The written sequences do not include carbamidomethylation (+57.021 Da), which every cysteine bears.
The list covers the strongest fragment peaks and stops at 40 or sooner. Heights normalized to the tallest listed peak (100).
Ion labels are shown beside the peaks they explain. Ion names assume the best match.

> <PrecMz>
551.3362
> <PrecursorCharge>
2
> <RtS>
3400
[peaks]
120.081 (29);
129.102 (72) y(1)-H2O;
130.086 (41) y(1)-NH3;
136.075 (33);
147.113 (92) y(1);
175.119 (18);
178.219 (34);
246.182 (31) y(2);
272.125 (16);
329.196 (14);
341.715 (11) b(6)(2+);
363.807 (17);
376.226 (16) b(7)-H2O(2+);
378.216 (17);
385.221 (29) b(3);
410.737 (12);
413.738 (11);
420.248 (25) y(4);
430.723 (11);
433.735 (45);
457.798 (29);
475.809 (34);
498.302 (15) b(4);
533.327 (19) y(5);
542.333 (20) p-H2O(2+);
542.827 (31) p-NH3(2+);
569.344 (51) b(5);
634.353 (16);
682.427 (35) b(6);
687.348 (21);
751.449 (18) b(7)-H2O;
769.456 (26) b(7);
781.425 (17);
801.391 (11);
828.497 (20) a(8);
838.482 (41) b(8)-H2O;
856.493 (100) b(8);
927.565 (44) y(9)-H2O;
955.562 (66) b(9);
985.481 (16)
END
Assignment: RIDIALSSVK
Probability correct: 99%
Modified residues: none
Elemental formula: C48H88N14O15
Theoretical neutral mass: 1100.6554 Da
Precursor error: +2.3 ppm
Share of listed intensity explained: 67%
Bonds covered: 7 of 9

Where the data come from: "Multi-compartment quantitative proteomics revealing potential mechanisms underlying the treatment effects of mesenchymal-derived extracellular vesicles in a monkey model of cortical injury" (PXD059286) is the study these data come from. Derived from Macaca mulatta. Recorded for this sample: material: depleted plasma; health: cortical injury of primary motor cortex; time: 14 days after injury (before second infusion). Peptides were generated by digestion with trypsin. Peptides were fragmented with HCD and the spectra were recorded on Orbitrap Fusion Lumos.